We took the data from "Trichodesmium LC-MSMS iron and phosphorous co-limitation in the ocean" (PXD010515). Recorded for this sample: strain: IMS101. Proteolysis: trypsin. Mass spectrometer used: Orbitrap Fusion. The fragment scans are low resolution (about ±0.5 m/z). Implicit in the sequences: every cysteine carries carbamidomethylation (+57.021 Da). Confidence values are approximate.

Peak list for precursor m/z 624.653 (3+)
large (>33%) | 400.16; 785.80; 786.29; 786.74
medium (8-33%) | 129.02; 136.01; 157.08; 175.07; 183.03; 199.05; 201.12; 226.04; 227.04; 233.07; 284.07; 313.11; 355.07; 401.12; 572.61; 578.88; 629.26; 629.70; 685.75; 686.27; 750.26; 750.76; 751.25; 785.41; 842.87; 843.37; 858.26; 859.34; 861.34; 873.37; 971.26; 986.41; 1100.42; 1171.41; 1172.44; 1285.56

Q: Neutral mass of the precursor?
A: It comes to 1870.937 Da, via (m/z − 1.00728) × 3.

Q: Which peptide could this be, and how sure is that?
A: STIAELIEETNRDPQR 99%

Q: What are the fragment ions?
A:
y1	175.07
y3	400.16
y9++	572.61
y10++	629.70
y11++	686.27
y12++	750.26
y13++	786.29
y14++	842.87
b9	986.41
y1-H2O	157.08
b3-H2O	284.07
b4-H2O	355.07
y6 or b14++	785.41
y3 isotope	401.12

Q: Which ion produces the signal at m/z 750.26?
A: The signal at m/z 750.26 corresponds to y12++, namely the last 12 residues (ELIEETNRDPQR), charge 2+.